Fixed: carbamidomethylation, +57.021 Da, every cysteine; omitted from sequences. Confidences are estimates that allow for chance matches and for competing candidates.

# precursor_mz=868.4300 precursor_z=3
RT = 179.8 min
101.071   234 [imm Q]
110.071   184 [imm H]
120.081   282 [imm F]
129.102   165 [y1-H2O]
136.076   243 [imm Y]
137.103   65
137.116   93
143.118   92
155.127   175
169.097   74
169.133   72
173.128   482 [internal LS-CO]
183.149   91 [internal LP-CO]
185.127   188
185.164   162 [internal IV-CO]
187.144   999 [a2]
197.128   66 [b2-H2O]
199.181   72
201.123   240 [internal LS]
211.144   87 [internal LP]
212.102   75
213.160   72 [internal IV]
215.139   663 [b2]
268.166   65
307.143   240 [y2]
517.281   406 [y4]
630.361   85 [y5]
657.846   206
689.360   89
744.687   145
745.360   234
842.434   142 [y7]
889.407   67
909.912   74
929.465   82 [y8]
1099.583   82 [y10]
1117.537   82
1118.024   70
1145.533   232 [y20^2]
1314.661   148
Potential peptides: {"TIVGPN(+0.98)SVQCYHFGLSPDLPICK": 0.50, "TIVGPNSVQ(+0.98)CYHFGLSPDLPICK": 0.25, "TIVGPNSVQCYHFGLSPDLPICK isolated at M+1": 0.15}
Protein's organism: Homo sapiens

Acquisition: Sample origin: Homo sapiens. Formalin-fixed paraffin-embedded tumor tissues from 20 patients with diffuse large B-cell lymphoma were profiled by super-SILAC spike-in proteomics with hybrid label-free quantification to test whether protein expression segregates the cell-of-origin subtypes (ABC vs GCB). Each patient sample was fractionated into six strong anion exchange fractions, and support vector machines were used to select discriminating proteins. Conditions of this sample: material: formalin-fixed paraffin-embedded tumor tissue; clinical group: diffuse large B-cell lymphoma; mixed: patient tumor and super-SILAC cell line standard; extract: tryptic peptides, strong anion exchange fractionation. For these spectra the fragmentation method was HCD.